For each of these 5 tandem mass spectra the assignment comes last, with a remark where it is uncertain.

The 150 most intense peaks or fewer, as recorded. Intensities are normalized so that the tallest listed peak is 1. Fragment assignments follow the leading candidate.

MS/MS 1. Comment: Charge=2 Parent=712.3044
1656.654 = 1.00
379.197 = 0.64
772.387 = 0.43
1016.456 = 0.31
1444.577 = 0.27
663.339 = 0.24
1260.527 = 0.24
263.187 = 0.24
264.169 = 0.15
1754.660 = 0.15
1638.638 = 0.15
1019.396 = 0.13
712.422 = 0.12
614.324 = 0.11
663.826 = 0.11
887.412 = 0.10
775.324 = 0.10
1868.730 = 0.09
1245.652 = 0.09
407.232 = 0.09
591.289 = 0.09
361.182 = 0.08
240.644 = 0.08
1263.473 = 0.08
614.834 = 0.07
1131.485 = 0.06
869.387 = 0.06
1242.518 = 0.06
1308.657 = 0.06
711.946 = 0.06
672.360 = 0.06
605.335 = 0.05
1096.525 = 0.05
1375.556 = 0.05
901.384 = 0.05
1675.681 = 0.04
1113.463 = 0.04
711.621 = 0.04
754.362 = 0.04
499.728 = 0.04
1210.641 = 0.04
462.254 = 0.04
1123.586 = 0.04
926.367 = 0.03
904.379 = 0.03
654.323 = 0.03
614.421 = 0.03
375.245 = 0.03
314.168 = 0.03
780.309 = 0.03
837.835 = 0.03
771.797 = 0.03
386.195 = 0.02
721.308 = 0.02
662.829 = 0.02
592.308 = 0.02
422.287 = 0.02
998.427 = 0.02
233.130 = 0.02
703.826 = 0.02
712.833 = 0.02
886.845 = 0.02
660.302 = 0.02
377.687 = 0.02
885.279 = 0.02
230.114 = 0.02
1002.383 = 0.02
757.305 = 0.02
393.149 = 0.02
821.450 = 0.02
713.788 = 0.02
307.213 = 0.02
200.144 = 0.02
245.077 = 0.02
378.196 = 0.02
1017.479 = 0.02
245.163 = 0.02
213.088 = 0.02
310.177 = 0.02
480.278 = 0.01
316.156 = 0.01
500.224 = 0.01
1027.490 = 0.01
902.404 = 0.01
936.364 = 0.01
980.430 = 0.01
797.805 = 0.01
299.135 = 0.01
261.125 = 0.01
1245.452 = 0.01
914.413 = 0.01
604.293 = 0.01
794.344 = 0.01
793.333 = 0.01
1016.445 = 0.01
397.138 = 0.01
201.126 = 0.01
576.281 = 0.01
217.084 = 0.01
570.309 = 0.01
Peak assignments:
| m/z | ion |
|---|---|
| 213.088 | b(2)-NH3 |
| 230.114 | b(2) |
| 299.135 | b(3)-H3PO4 |
| 310.177 | y(2) |
| 407.232 | y(3) |
| 605.335 | y(5) |
| 721.308 | b(6)-H3PO4 |
| 1016.456 | b(9)-H3PO4 |
| 1027.490 | y(8) |
| 1096.525 | y(9)-H3PO4 |
Shortlist:
  TQS(+79.97)VRS(+79.97)PTPYK, moderate, 80%
  T(+79.97)QSVRS(+79.97)PTPYK, very low, 5%
  something else, very low, 15%

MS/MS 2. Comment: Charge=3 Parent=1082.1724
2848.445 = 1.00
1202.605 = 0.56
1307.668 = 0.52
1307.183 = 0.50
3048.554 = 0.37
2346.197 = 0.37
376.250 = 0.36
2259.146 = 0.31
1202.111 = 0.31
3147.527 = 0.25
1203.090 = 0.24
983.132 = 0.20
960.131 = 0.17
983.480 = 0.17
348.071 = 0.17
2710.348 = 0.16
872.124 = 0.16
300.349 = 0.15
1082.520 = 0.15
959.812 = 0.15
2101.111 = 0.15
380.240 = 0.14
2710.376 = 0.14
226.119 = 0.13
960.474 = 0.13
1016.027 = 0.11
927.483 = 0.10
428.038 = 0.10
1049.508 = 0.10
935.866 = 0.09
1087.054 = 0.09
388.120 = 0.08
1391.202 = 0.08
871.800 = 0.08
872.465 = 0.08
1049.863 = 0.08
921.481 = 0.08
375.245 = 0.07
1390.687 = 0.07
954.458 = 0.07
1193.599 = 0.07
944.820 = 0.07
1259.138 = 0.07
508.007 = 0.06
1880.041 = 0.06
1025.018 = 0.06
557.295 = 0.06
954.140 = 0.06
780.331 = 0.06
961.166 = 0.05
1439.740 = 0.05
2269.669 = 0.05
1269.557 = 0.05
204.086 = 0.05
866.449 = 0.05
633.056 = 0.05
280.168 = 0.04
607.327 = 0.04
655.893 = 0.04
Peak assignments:
| m/z | ion |
|---|---|
| 921.481 | y(17)++ |
| 959.812 | y(28)+++ |
| 1049.508 | prec-H3PO4+++ |
| 1193.599 | y(24)-NH3++ |
| 1202.111 | y(24)++ |
| 1202.605 | y(24)++ isotope |
| 1307.183 | y(26)++ |
| 1390.687 | y(27)++ |
| 2101.111 | y(20) |
| 2259.146 | y(22) |
| 2346.197 | y(23) |
Shortlist:
  SLS(+79.97)PS(+79.97)PLGSSAASTALERPSFLSQTGHGVSR, very low, 25%
  S(+79.97)LSPS(+79.97)PLGSSAASTALERPSFLSQTGHGVSR, very low, 20%
  S(+79.97)LS(+79.97)PSPLGSSAASTALERPSFLSQTGHGVSR, very low, 10%
  something else, low, 45%

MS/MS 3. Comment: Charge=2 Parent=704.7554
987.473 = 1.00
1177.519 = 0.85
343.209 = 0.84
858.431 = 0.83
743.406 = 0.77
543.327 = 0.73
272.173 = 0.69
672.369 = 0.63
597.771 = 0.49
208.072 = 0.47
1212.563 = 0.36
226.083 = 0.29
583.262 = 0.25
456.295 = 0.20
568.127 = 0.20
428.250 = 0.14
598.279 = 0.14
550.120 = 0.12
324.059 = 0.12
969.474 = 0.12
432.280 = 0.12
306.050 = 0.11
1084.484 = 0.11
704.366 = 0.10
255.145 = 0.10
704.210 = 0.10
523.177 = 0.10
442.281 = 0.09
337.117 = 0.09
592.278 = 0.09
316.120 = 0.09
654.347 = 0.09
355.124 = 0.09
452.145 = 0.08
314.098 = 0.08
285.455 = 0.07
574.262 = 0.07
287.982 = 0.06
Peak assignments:
| m/z | ion |
|---|---|
| 255.145 | y(2)-NH3 |
| 272.173 | y(2) |
| 324.059 | b(3)-H3PO4 |
| 343.209 | y(3) |
| 456.295 | y(4) |
| 543.327 | y(5) |
| 568.127 | b(5)-H3PO4 |
| 672.369 | y(6) |
| 743.406 | y(7) |
| 858.431 | y(8) |
| 969.474 | y(9)-H2O |
| 987.473 | y(9) |
Shortlist:
  S(+79.97)SS(+79.97)EDAESLAPR, very low, 35%
  SS(+79.97)S(+79.97)EDAESLAPR, very low, 35%
  S(+79.97)S(+79.97)SEDAESLAPR, very low, 25%

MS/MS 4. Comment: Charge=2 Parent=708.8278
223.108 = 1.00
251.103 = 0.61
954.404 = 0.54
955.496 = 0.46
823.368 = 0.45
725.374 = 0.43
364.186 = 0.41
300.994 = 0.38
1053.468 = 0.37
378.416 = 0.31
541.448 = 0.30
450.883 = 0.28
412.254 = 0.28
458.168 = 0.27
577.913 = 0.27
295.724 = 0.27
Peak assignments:
| m/z | ion |
|---|---|
| 223.108 | a(2) |
| 251.103 | b(2) |
| 364.186 | b(3) |
| 412.254 | y(4)-H3PO4 |
| 954.404 | y(8) |
| 955.496 | y(9)-H3PO4 |
| 1053.468 | y(9) |
Shortlist:
  SYIVMSPES(+79.97)PVK, moderate, 75%
  SYIVMS(+79.97)PESPVK, very low, 15%

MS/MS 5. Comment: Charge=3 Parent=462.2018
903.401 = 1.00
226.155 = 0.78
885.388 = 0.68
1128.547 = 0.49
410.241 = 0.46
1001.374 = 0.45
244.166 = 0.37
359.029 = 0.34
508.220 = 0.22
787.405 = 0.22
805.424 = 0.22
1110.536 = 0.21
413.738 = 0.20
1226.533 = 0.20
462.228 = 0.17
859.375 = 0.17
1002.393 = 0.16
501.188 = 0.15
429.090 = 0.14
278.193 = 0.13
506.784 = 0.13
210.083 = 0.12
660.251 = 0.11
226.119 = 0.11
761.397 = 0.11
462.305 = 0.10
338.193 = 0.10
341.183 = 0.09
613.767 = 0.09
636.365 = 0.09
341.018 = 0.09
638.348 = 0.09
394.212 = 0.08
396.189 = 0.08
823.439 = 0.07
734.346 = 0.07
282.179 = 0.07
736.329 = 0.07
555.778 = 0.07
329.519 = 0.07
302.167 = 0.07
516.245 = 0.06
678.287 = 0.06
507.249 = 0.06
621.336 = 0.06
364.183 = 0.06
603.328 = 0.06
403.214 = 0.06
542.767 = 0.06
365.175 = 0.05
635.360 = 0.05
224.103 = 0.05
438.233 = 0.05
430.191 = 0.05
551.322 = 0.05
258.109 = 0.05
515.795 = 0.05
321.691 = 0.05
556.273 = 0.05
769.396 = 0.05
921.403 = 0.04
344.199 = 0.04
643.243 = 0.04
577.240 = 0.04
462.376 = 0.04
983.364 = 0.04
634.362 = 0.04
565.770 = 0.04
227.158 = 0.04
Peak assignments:
| m/z | ion |
|---|---|
| 226.155 | y(2)-H2O |
| 227.158 | y(2)-H2O isotope |
| 244.166 | y(2) |
| 403.214 | b(8)-H3PO4++ |
| 805.424 | b(8)-H3PO4 |
| 885.388 | b(8)-H2O |
| 903.401 | b(8) |
Shortlist:
  S(+79.97)IEASVHVS(+79.97)APK, very low, 25%
  SIEAS(+79.97)VHVS(+79.97)APK, very low, 20%
  S(+79.97)IEAS(+79.97)VHVSAPK, very low, 10%
  something else, low, 45%

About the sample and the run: The sample under study is from Homo sapiens. The peptides result from digestion with trypsin. Data acquired on Q Exactive HF-X. The peak lists were processed by MaxQuant, which moves fragments of known charge to their 1+ m/z.